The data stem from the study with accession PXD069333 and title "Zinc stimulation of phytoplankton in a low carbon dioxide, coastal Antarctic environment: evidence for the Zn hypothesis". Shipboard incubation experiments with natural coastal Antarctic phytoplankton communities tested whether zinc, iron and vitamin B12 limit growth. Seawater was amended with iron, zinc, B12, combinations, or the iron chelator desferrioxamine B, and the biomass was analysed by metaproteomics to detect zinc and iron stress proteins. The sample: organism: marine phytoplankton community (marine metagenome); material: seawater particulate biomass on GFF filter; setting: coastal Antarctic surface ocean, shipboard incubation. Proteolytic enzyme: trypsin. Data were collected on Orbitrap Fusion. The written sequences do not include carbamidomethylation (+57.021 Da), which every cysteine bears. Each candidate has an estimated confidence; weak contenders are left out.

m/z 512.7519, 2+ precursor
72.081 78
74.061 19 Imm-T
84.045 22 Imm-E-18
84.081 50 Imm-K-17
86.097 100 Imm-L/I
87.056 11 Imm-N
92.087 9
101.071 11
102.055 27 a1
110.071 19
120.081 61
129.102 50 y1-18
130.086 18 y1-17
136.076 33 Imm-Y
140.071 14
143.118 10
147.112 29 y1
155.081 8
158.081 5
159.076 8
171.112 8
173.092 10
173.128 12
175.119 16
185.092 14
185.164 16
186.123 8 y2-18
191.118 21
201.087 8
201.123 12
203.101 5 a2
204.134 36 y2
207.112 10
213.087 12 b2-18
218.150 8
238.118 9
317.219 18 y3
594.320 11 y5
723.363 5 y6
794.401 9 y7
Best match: ETAENYLGK - near certain, 99%
Monoisotopic mass: 1023.4873 Da; Share of listed intensity explained: 56%; Bond coverage: 6 of 8; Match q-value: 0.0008; Order taken from the database: E1-T2, N5-Y6